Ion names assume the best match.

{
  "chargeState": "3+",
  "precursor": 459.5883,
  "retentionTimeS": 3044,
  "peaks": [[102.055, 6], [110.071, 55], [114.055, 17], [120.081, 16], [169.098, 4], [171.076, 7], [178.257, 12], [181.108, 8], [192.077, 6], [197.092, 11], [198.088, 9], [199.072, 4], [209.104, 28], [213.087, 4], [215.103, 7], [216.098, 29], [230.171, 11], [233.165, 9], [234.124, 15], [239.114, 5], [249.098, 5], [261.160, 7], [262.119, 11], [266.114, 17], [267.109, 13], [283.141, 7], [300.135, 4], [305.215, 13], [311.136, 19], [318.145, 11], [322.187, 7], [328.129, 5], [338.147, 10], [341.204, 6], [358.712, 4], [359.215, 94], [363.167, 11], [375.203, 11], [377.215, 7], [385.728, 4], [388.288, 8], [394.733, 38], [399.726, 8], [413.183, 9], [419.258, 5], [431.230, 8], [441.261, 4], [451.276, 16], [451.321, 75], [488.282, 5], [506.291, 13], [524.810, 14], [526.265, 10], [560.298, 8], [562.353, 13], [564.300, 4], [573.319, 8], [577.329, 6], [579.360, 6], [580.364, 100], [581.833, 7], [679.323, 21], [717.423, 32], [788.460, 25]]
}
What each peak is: 102.06 immonium E, 110.07 immonium H, 114.06 b1+, 120.08 immonium F, 181.11 int. AH-CO, 197.09 b2-H2O+, 198.09 int. TN-H2O, 209.10 int. AH, 215.10 b2+, 216.10 int. TN, 233.17 int. FL-CO, 234.12 int. NF-CO, 239.11 int. HE-CO, 249.10 int. HE-H2O, 261.16 int. FL, 262.12 int. NF, 267.11 int. HE, 305.22 tag ion, 311.14 b3-H2O+, 322.19 int. LAH, 338.15 int. AHE, 359.22 y3++, 363.17 int. TNF, 375.20 int. NFL, 385.73 y4-H2O++, 394.73 y4++, 451.28 y5++, 451.32 y1+, 524.81 y6++, 562.35 y2-H2O+, 573.32 y7-NH3++, 580.36 y2+, 581.83 y7++, 717.42 y3+, 788.46 y4+
Peptide candidates:
1. (ac)-ATNFLAHEK(tmtpro): 0.99
PTMs: acetylation on the N-terminus and a TMTpro tag on K9
Molecular formula: C56[13C]7H98N14[15N]2O18
Precursor error: +0.7 ppm
Share of listed intensity explained: 77%
Bond coverage: 8 of 8
Protein's organism: Mus musculus
Neutral mass: 1375.743 Da
Residues the ladder does not order: none

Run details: The sample is from Mus musculus. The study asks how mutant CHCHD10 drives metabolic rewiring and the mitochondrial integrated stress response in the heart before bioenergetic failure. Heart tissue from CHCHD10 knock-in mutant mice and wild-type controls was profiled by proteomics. Heart tissue was minced, homogenized and lysed in 9 M urea, 50 mM Tris pH 8 with phosphatase and protease inhibitors. LC-MS/MS was run on an Orbitrap Fusion Lumos. Experimental condition: material: heart. Protease for the digest: trypsin. The instrument in this experiment was Orbitrap Fusion Lumos; ions were fragmented by HCD.